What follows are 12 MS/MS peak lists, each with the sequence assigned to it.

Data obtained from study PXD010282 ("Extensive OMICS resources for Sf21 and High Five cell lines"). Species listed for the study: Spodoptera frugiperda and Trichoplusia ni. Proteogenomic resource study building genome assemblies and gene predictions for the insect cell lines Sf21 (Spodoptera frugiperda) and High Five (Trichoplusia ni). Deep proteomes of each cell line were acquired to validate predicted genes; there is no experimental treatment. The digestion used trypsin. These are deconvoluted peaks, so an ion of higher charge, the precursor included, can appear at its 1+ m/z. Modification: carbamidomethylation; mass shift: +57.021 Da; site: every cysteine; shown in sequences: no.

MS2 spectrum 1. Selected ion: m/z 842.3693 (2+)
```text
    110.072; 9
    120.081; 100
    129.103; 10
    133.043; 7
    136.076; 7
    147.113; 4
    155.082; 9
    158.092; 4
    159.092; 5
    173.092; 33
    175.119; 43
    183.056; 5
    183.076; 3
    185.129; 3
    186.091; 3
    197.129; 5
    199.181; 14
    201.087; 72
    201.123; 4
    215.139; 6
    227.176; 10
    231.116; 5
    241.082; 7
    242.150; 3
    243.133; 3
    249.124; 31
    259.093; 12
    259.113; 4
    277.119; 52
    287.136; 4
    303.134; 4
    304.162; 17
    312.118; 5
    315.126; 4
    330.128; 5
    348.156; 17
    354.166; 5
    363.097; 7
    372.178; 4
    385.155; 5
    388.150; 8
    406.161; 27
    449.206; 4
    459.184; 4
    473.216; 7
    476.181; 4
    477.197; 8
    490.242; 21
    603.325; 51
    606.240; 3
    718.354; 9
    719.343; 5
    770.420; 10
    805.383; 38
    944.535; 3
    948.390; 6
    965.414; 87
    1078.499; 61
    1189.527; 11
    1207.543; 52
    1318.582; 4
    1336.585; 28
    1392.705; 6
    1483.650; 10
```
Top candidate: AEFEELCSDLWER
Match probability: 99%
Alternative assignments: none
Peak labels:
immonium F	120.081
immonium C(cam)	133.043
y1-17	158.092
immonium W	159.092
a2	173.092
y1	175.119
b2-18	183.076
b2	201.087
internal EL-28	215.139
internal EE-18	241.082
internal EL	243.133
internal EF-28	249.124
internal EE	259.093
internal EF	277.119
y2-17	287.136
y2	304.162
b3	348.156
internal EEL-18	354.166
internal CSD	363.097
internal EEL	372.178
internal EFE-18	388.150
internal EFE	406.161
a4	449.206
b4-18	459.184
y3-17	473.216
internal LCSD	476.181
b4	477.197
y3	490.242
y4	603.325
b5	606.240
y5	718.354
y6	805.383
y7	965.414
y8	1078.499
y9-18	1189.527
y9	1207.543
y10-18	1318.582
y10	1336.585
y11	1483.650

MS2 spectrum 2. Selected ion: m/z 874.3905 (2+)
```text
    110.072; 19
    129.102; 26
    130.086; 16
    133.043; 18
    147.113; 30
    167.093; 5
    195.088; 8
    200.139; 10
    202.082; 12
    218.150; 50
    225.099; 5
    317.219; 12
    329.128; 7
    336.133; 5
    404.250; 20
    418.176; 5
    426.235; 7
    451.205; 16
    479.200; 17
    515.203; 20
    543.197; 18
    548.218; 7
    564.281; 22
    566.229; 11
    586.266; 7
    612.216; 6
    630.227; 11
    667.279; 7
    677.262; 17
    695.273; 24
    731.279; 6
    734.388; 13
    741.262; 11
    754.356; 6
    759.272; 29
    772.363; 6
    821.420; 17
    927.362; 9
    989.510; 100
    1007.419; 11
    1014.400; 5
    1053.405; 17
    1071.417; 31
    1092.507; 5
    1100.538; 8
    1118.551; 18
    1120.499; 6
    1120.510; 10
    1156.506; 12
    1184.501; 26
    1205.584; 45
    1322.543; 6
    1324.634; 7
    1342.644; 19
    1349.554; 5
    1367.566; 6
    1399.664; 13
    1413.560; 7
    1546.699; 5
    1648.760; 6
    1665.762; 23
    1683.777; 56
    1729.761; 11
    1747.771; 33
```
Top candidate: SNM(ox)GHSEPASGLCSVAK
Match probability: 99%
Alternative assignments: none
Peak labels:
immonium H	110.072
y1-18	129.102
y1-17	130.086
immonium C(cam)	133.043
y1	147.113
internal GH-28	167.093
internal GH	195.088
y2-18	200.139
b2	202.082
y2	218.150
internal HS	225.099
y3	317.219
y4	404.250
internal SGLC	418.176
internal PASGL	426.235
b5-64	479.200
a5	515.203
b5	543.197
y5	564.281
b6-64	566.229
internal PASGLC	586.266
b6-18	612.216
b6	630.227
b7-64	695.273
a7	731.279
y7	734.388
b7-18	741.262
b7	759.272
y8	821.420
b9	927.362
y10	989.510
b11-64	1007.419
b10	1014.400
b11-18	1053.405
b11	1071.417
y11-18	1100.538
y11	1118.551
b12-64	1120.499
a12	1156.506
b12	1184.501
y12	1205.584
y13-18	1324.634
y13	1342.644
b14-64	1367.566
y14	1399.664
b14-18	1413.560
y15	1546.699
prec	1747.771

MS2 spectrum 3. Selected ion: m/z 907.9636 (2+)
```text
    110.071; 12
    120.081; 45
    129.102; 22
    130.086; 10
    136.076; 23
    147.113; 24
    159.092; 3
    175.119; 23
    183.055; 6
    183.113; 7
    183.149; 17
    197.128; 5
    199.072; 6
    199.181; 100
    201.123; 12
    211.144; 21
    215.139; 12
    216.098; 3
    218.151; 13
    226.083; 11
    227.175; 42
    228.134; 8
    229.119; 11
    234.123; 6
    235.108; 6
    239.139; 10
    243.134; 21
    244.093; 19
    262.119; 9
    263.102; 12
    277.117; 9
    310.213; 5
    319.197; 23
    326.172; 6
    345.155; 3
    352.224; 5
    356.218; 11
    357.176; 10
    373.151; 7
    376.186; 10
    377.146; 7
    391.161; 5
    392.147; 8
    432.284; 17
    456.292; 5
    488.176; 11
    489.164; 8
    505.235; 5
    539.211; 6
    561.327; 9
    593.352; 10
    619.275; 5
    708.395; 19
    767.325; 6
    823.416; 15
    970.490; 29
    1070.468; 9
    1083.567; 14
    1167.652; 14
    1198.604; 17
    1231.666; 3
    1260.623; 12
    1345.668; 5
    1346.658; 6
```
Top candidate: IIENFDIFDFELTAK
Match probability: 99%
Alternative assignments: none
Peak labels:
immonium F	120.081
y1-18	129.102
y1-17	130.086
y1	147.113
internal LT-18	197.128
a2	199.181
y2-17	201.123
internal LT	215.139
internal EN-28	216.098
y2	218.151
internal EN-18	226.083
b2	227.175
internal DI	229.119
internal NF-28	234.123
internal FD-28	235.108
internal IE	243.134
internal EN	244.093
internal NF	262.119
internal FD	263.102
internal FE	277.117
y3	319.197
b3	356.218
internal IEN	357.176
internal ENF-18	373.151
internal FDI	376.186
internal NFD	377.146
internal ENF	391.161
internal DFE	392.147
y4	432.284
internal FDFE	539.211
y5	561.327
y6	708.395
y7	823.416
y8	970.490
y9	1083.567
y10	1198.604
y11	1345.668

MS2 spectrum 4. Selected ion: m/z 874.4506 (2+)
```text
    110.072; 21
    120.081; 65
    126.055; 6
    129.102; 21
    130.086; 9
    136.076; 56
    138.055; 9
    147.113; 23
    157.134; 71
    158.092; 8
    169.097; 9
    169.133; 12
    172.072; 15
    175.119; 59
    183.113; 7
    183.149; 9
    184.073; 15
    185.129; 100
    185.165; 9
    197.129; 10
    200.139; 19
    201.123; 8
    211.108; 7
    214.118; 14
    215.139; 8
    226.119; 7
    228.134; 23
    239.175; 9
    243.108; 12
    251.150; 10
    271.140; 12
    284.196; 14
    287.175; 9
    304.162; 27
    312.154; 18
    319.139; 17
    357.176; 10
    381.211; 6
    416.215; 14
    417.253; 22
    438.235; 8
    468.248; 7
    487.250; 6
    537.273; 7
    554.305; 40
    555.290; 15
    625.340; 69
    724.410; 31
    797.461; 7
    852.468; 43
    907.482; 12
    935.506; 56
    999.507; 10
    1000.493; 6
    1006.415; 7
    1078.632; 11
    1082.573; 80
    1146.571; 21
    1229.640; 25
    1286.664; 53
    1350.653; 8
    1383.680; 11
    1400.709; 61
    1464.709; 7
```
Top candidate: ALVNGFFM(ox)QVAHLER
Match probability: 99%
Alternative assignments: none
Peak labels:
immonium H	110.072
immonium F	120.081
a2	157.134
y1-17	158.092
internal NG	172.072
y1	175.119
b2	185.129
internal QV-28	200.139
internal VN	214.118
internal QV	228.134
internal HL	251.150
internal VNG	271.140
b3	284.196
y2	304.162
internal NGF	319.139
b4-17	381.211
b5-17	438.235
y4-17	537.273
y4	554.305
y5	625.340
y6	724.410
y7	852.468
y8-64	935.506
y8	999.507
y9-64	1082.573
y9	1146.571
y10-64	1229.640
y11-64	1286.664
y11	1350.653
y12-64	1400.709
y12	1464.709

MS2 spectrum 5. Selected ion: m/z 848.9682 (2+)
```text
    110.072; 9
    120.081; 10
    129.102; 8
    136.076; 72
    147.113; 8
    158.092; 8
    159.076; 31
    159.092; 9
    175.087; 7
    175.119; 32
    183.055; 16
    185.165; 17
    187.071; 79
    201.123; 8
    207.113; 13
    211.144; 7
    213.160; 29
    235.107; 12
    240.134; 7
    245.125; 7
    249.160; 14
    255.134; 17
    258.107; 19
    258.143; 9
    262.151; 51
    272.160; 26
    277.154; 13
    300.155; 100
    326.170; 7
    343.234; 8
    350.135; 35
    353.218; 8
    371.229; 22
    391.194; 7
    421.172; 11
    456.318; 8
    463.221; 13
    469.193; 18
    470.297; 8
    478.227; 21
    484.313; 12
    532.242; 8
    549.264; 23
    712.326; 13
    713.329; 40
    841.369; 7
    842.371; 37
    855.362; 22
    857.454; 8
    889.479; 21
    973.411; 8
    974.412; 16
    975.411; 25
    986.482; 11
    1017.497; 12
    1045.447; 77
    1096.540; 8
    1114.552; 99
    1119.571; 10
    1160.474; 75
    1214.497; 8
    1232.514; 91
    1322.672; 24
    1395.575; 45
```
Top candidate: VLVTGLPPSGSWQDLK
Match probability: 90%
Alternative assignments: none
Peak labels:
y1-18	129.102
y1	147.113
immonium W	159.092
a2	185.165
b2	213.160
b5	470.297
y10-17^2	549.264
y9	1017.497
y10-18	1096.540
y10	1114.552

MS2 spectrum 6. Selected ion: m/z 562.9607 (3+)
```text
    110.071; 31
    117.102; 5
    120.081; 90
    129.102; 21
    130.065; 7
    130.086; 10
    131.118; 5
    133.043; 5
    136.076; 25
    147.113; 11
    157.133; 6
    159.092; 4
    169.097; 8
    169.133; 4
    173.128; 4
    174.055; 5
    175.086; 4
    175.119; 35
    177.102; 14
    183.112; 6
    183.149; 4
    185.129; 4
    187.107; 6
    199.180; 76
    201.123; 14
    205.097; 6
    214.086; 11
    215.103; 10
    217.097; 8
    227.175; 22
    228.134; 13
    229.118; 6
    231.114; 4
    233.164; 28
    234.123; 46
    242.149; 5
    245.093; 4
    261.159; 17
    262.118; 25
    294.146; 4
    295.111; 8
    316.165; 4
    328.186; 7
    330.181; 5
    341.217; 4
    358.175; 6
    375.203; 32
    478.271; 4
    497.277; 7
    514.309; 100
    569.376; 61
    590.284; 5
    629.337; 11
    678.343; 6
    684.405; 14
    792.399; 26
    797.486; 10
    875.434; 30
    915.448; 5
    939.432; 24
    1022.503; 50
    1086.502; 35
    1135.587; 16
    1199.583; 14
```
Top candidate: LLNFLFM(ox)YDPNKR
Match probability: 99%
Alternative assignments: none
Peak labels:
immonium F	120.081
immonium Y	136.076
y1	175.119
a2	199.180
b2	227.175
internal LN	228.134
internal FL-28	233.164
internal NF-28	234.123
internal FL	261.159
internal NF	262.118
internal FM(ox)	295.111
b3	341.217
internal LNF	375.203
y4-17	497.277
y4	514.309
y5	629.337
y6	792.399
y7-64	875.434
y7	939.432
y8-64	1022.503
y8	1086.502
y9-64	1135.587
y9	1199.583

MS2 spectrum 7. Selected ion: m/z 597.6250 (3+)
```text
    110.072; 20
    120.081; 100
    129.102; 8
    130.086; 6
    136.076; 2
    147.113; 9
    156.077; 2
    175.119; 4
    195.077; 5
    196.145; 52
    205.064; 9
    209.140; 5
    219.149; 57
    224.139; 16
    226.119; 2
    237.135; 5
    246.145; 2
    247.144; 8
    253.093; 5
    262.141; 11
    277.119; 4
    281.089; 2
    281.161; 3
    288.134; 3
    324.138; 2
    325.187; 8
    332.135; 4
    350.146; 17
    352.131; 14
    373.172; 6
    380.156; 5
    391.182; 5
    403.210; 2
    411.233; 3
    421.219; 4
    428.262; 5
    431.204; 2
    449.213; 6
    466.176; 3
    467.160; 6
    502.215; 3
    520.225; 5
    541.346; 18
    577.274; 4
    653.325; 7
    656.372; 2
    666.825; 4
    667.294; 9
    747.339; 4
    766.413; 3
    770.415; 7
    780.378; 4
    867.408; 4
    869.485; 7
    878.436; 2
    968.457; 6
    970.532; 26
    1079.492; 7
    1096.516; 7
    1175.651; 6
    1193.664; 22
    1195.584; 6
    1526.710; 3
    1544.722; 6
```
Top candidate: FVPDHVQTSLFEEDK
Match probability: 99%
Alternative assignments: none
Peak labels:
immonium H	110.072
immonium F	120.081
y1-18	129.102
y1-17	130.086
y1	147.113
internal HV-28	209.140
a2	219.149
internal HV	237.135
b2	247.144
internal DH	253.093
y2	262.141
internal FE	277.119
internal PDH	350.146
y3-18	373.172
y3	391.182
internal VPDH	449.213
y4-18	502.215
y4	520.225
internal PDHVQ	577.274
y11^2	666.825
y5	667.294
y6	780.378
y7	867.408
y8	968.457
y9-17	1079.492
y9	1096.516
y10	1195.584
y13-18	1526.710
y13	1544.722

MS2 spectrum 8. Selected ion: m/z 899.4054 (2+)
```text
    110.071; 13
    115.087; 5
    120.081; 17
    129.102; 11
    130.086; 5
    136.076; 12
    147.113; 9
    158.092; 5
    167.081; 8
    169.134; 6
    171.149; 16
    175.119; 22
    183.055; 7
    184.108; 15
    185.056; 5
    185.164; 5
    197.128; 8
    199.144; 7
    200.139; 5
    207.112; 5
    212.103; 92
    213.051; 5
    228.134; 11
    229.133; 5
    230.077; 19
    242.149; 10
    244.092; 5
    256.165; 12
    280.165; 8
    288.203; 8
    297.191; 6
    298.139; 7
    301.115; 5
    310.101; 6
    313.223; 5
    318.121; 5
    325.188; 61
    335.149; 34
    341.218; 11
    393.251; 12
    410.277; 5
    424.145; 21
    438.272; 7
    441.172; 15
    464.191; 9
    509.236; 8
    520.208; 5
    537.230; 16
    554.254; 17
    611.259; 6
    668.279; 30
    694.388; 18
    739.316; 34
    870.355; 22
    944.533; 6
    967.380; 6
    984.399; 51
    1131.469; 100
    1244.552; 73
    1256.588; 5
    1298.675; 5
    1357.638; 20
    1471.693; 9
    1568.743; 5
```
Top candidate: DNPNLLFNMAGFECR
Match probability: 99%
Alternative assignments: none
Peak labels:
immonium F	120.081
y1-17	158.092
y1	175.119
internal NP-28	184.108
internal NL-28	200.139
internal NP	212.103
b2-17	213.051
internal NL	228.134
b2	230.077
b3-17	310.101
y2-17	318.121
internal PNL	325.188
y2	335.149
internal NLL	341.218
b4-17	424.145
internal PNLL	438.272
b4	441.172
y3	464.191
b5-17	537.230
b5	554.254
y4	611.259
y5	668.279
y6	739.316
y7	870.355
y8-17	967.380
y8	984.399
y9	1131.469
y10	1244.552
y11	1357.638
y13	1568.743

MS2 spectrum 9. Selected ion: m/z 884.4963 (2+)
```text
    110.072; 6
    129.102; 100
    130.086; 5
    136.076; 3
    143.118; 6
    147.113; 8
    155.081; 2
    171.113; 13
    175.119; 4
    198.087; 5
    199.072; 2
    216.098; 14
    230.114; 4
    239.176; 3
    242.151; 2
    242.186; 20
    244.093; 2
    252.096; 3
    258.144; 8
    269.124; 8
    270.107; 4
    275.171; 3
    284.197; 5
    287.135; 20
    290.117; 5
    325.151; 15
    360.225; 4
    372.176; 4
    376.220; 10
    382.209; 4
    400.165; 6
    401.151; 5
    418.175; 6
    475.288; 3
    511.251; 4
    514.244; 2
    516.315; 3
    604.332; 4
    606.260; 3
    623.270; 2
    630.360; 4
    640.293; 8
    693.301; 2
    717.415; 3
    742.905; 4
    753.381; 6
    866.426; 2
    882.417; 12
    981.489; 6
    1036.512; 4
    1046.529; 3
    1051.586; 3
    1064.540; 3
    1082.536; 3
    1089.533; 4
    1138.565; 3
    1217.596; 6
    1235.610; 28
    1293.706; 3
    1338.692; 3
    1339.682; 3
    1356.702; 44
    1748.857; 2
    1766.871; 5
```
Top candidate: GLLKPGLNEEIEVTQK
Match probability: 99%
Alternative assignments: none
Peak labels:
y1-18	129.102
y1-17	130.086
a2	143.118
y1	147.113
b2	171.113
y2-17	258.144
y2	275.171
b3	284.197
internal EEI	372.176
y3	376.220
internal PGLN	382.209
y4	475.288
internal PGLNE	511.251
y5	604.332
internal PGLNEE	640.293
y6	717.415
y13^2	742.905
b10	1051.586
b12	1293.706
y12-18	1338.692
y12-17	1339.682
y12	1356.702

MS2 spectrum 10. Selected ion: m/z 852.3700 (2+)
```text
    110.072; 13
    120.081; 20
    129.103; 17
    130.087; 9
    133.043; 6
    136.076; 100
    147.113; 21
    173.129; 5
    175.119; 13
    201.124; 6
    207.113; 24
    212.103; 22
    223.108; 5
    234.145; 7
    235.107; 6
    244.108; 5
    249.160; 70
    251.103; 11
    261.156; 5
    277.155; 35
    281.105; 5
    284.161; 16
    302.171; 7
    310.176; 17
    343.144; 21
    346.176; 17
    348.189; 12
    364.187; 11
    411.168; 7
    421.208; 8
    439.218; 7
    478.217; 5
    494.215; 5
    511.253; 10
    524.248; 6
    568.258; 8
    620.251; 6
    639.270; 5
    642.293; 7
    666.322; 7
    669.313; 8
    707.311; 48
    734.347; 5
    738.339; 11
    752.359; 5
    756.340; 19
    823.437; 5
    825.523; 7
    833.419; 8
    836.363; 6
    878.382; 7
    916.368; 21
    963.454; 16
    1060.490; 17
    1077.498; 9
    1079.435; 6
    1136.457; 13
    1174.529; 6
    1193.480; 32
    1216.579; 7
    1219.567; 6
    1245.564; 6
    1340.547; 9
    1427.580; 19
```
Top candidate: IYSFGGYCSTEEYK
Match probability: 99%
Alternative assignments: none
Peak labels:
immonium F	120.081
y1-18	129.103
y1-17	130.087
immonium C(cam)	133.043
immonium Y	136.076
y1	147.113
internal SF-28	207.113
internal YS-28	223.108
internal SF	235.107
a2	249.160
internal YS	251.103
b2	277.155
y2	310.176
b3-18	346.176
b3	364.187
y3-18	421.208
y3	439.218
b4	511.253
y4	568.258
y5	669.313
y6	756.340
y7	916.368
y8	1079.435
y10	1193.480
y11	1340.547
y12	1427.580

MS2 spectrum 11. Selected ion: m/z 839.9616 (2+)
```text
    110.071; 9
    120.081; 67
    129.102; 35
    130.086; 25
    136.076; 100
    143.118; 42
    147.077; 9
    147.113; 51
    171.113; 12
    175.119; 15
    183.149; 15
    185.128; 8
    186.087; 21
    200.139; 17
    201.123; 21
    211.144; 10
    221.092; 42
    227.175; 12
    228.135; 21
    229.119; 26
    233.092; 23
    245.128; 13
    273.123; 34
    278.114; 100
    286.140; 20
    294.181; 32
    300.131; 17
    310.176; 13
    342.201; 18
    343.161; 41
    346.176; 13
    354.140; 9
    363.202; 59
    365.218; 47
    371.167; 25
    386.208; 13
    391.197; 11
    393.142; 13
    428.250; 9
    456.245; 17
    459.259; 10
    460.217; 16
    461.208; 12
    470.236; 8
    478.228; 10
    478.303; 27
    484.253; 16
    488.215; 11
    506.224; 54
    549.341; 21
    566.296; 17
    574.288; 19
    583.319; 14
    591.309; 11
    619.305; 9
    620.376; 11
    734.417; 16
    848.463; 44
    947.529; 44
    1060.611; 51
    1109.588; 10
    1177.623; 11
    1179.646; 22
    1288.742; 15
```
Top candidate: YGGIDILVNNAAIAFK
Match probability: 99%
Alternative assignments: none
Peak labels:
immonium F	120.081
y1-18	129.102
y1-17	130.086
immonium Y	136.076
internal GI-28	143.118
y1	147.113
internal GI	171.113
internal AI	185.128
internal NA	186.087
internal ID-28	201.123
b2	221.092
internal IL	227.175
internal GGI	228.135
internal ID	229.119
b3	278.114
internal GID	286.140
y2	294.181
internal NNA	300.131
internal IDI	342.201
internal GGID	343.161
a4	363.202
y3	365.218
internal NNAA	371.167
b4	391.197
a5	478.228
y4	478.303
b5-18	488.215
b5	506.224
y5	549.341
a6	591.309
b6	619.305
y6	620.376
y7	734.417
y8	848.463
y9	947.529
y10	1060.611

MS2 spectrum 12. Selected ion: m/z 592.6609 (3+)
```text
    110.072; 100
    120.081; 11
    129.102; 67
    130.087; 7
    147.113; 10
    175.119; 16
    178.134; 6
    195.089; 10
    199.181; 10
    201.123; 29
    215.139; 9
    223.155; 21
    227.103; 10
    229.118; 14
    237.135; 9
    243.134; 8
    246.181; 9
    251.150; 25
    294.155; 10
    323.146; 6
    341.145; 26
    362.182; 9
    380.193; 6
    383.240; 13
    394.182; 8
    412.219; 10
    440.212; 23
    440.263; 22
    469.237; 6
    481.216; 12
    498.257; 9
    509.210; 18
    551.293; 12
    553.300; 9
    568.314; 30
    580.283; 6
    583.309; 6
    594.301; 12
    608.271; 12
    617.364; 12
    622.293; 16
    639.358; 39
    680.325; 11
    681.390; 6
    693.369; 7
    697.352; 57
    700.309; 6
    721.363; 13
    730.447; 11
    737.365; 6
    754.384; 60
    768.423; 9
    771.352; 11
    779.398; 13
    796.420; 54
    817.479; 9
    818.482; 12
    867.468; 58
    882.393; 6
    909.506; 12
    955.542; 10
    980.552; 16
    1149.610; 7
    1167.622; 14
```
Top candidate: DLKPENVLLDAQGHVK
Match probability: 99%
Alternative assignments: none
Peak labels:
immonium H	110.072
y1-18	129.102
y1-17	130.087
y1	147.113
internal GH	195.089
a2	201.123
internal PE	227.103
b2	229.118
internal HV	237.135
y2	246.181
internal GHV	294.155
internal QGH	323.146
internal PEN	341.145
y3	383.240
internal AQGH	394.182
internal PENV	440.212
y4	440.263
internal KPEN	469.237
y5-17	551.293
internal PENVL	553.300
b5	583.309
y6	639.358
b6-17	680.325
b6	697.352
y7-17	737.365
y7	754.384
a7	768.423
b7-17	779.398
b7	796.420
y8	867.468
b8	909.506
y9	980.552